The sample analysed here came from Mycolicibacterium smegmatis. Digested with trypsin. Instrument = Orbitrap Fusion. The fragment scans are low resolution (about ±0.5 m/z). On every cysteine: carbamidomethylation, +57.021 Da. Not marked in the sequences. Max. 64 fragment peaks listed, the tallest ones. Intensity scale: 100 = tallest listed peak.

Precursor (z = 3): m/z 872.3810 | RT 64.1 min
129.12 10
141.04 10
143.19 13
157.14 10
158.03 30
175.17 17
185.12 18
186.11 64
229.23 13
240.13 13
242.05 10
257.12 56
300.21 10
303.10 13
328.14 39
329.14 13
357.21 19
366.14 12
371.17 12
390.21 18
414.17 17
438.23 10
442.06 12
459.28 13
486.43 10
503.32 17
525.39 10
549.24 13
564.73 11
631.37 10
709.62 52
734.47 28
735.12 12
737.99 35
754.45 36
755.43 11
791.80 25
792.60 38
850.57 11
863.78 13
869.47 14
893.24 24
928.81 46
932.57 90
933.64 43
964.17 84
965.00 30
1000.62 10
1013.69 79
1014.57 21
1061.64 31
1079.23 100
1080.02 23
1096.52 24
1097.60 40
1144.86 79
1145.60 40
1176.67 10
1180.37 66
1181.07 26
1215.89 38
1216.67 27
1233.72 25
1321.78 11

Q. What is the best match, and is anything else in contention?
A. NAAAMMVAASDDRGAAGADDTEFMAR
Posterior probability: 99%
Not ruled out: n/a

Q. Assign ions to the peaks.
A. y21++ at 1079.23 | y19++ at 964.17 | y20++ at 1013.69 | y22++ at 1144.86 | y23++ at 1180.37 | b2+ at 186.11 | b3+ at 257.12 | y18++ at 928.81 | b4+ at 328.14 | y24++ at 1215.89 | y6+ at 754.45 | a2+ at 158.03 | y14++ at 734.47 | y15++ at 791.80 | y17++ at 893.24 | y1+ at 175.17 | y7+ at 869.47 | a3+ or y2-NH3+ at 229.23 | b5+ at 459.28 | b3-NH3+ at 240.13 | y6+ isotope at 755.43 | a4+ at 300.21 | y1-H2O+ at 157.14 | b24-H2O++ at 1176.67

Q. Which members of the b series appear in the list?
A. b2, b3, b4 and b5.